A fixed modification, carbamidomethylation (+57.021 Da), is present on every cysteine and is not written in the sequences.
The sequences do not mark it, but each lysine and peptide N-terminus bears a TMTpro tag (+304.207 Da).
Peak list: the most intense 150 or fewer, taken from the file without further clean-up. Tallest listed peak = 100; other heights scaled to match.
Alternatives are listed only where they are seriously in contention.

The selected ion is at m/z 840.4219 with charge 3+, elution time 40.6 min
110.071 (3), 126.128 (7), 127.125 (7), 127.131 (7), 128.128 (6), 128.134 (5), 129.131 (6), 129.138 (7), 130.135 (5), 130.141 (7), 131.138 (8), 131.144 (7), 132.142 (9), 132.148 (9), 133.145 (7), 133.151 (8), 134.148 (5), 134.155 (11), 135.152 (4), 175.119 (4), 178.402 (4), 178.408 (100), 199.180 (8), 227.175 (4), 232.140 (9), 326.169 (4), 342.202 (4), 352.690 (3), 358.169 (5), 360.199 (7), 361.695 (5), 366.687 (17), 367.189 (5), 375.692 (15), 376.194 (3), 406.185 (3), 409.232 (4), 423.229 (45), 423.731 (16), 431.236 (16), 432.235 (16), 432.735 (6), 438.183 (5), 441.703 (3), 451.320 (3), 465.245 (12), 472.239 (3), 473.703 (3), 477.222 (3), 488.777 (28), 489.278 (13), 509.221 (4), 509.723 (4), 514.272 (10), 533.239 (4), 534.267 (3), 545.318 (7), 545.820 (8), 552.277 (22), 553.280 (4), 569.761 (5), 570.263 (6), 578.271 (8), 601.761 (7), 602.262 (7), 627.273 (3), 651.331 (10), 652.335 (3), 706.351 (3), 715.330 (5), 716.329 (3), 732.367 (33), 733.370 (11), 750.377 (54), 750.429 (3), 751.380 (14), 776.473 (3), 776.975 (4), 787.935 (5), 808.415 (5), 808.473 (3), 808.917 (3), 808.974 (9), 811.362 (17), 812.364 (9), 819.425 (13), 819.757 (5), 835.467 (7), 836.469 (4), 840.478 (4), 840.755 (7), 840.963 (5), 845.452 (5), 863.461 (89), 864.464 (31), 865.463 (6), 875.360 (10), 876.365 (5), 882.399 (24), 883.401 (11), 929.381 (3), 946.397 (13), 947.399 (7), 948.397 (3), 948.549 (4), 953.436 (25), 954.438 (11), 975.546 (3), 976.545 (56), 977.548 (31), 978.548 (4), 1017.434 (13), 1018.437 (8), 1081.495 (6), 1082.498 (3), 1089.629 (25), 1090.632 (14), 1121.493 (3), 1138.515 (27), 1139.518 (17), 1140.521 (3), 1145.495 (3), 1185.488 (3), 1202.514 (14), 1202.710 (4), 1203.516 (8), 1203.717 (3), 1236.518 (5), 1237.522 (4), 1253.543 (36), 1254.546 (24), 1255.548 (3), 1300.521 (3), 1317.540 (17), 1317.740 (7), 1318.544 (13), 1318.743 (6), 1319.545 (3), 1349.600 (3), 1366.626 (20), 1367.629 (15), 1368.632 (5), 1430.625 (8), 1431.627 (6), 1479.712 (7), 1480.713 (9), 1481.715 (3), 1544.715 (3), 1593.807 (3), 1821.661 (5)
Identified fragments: immonium H = 110.071 | tag reporter = 126.128 | tag reporter = 127.125 | tag reporter = 127.131 | tag reporter = 128.128 | tag reporter = 128.134 | tag reporter = 129.131 | tag reporter = 129.138 | tag reporter = 130.135 | tag reporter = 130.141 | tag reporter = 131.138 | tag reporter = 131.144 | tag reporter = 132.142 | tag reporter = 132.148 | tag reporter = 133.145 | tag reporter = 133.151 | tag reporter = 134.148 | tag reporter = 134.155 | tag reporter = 135.152 | y1 = 175.119 | int. LL-CO = 199.180 | int. LL = 227.175 | y2 = 232.140 | y6-CH4SO++ = 326.169 | int. LLN[+0.9840] = 342.202 | y6++ = 358.169 | y3 = 360.199 | y7-CH4SO++ = 406.185 | y4 = 431.236 | y7++ = 438.183 | y8-CH4SO++ = 441.703 | b1 = 465.245 | y8++ = 473.703 | y9-CH4SO++ = 477.222 | y9++ = 509.221 | y9++ M+1 = 509.723 | y5-CH4SO = 514.272 | b2-H2O = 534.267 | b2 = 552.277 | b2 M+1 = 553.280 | y11-CH4SO++ = 569.761 | y11-CH4SO++ M+1 = 570.263 | y5 = 578.271 | y11++ = 601.761 | y11++ M+1 = 602.262 | y6-CH4SO = 651.331 | y6-CH4SO M+1 = 652.335 | y6 = 715.330 | y6 M+1 = 716.329 | b4-H2O = 732.367 | b4-H2O M+1 = 733.370 | b4 = 750.377 | b4 M+1 = 751.380 | y7-CH4SO = 811.362 | y7-CH4SO M+1 = 812.364 | a5 = 835.467 | a5 M+1 = 836.469 | b5-H2O = 845.452 | b5 = 863.461 | b5 M+1 = 864.464 | b5 M+2 = 865.463 | y7 = 875.360 | y7 M+1 = 876.365 | y8-CH4SO = 882.399 | y8-CH4SO M+1 = 883.401 | y8 = 946.397 | y8 M+1 = 947.399 | y8 M+2 = 948.397 | a6 = 948.549 | y9-CH4SO = 953.436 | y9-CH4SO M+1 = 954.438 | b6 = 976.545 | b6 M+1 = 977.548 | b6 M+2 = 978.548 | y9 = 1017.434 | y9 M+1 = 1018.437 | y10-CH4SO = 1081.495 | y10-CH4SO M+1 = 1082.498 | b7 = 1089.629 | b7 M+1 = 1090.632 | y11-CH4SO = 1138.515 | y11-CH4SO M+1 = 1139.518 | y11-CH4SO M+2 = 1140.521 | y10 = 1145.495 | y11-NH3 = 1185.488 | y11 = 1202.514 | b8 = 1202.710 | y11 M+1 = 1203.516 | b8 M+1 = 1203.717 | y12-CH4SO = 1253.543 | y12-CH4SO M+1 = 1254.546 | y12-CH4SO M+2 = 1255.548 | y12-NH3 = 1300.521 | y12 = 1317.540 | b9 = 1317.740 | y12 M+1 = 1318.544 | b9 M+1 = 1318.743 | y12 M+2 = 1319.545 | y13-CH4SO = 1366.626 | y13-CH4SO M+1 = 1367.629 | y13-CH4SO M+2 = 1368.632 | y13 = 1430.625 | y13 M+1 = 1431.627 | y14-CH4SO = 1479.712 | y14-CH4SO M+1 = 1480.713 | y14-CH4SO M+2 = 1481.715
Potential peptides:
1) CSPTLLLLN[+0.9840]GQAACHM[+15.9949]AQGR (99%)
Calculated mass: 2518.2415 Da; Intensity explained: 73%; Bond coverage: 18 of 19; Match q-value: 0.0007; From protein: Coatomer subunit epsilon (COPE, O14579); Residues: 212-231; Taxon: Homo sapiens; Precursor neutral mass: 2518.244 Da; Stretches of unproven order: P3-T4

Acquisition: Origin (species): Homo sapiens. Enzymatic digestion was performed using trypsin. Instrument and fragmentation method: Orbitrap Fusion Lumos, HCD.